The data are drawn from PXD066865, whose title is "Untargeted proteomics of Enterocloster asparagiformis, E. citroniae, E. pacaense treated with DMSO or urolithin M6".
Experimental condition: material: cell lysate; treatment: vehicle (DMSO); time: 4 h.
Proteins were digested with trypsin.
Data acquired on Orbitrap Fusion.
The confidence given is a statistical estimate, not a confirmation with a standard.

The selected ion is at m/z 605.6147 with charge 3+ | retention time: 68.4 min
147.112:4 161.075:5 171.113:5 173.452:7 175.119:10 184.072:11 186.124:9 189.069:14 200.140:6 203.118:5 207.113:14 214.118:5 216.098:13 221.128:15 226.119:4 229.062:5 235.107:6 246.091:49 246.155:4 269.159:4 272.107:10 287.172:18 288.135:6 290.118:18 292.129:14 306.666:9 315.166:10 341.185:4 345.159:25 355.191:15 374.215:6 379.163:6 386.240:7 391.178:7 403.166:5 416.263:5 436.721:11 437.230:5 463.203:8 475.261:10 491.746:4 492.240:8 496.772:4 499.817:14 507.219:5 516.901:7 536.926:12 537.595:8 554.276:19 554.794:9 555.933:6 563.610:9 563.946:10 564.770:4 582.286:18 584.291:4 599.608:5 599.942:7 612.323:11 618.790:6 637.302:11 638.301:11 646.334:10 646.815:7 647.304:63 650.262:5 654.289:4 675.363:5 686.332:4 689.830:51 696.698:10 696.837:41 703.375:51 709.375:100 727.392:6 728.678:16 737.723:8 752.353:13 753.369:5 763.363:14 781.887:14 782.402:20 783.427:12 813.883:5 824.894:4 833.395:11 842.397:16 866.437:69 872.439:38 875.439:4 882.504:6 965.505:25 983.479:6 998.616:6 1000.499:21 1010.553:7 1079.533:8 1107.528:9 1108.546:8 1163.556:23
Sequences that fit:
#1 MGTFSQYQYPHTQAR (confident, 99%)
Modified residues: none
Theoretical neutral mass: 1813.8206 Da
Backbone bonds with an ion: 13 of 14
Measured neutral mass: 1813.822 Da
Order not shown by the fragments: S5-Q6
Fragment matches: a2 at 161.075; y1 at 175.119; b2 at 189.069; y2 at 246.155; b3-H2O at 272.107; b3 at 290.118; y5^2 at 306.666; y6^2 at 355.191; y3 at 374.215; int. SQY at 379.163; y7^2 at 436.721; y4 at 475.261; y8-H2O^2 at 491.746; y8-NH3^2 at 492.240; int. SQYQ at 507.219; y9^2 at 582.286; precursor-H2O^3 at 599.608; precursor-NH3^3 at 599.942; y5 at 612.323; y10-H2O^2 at 637.302; y11^2 at 689.830; y6 at 709.375; y12^2 at 763.363; y13^2 at 813.883; y14-H2O^2 at 833.395; y14^2 at 842.397; y7 at 872.439; y8-NH3 at 983.479; y8 at 1000.499; y9 at 1163.556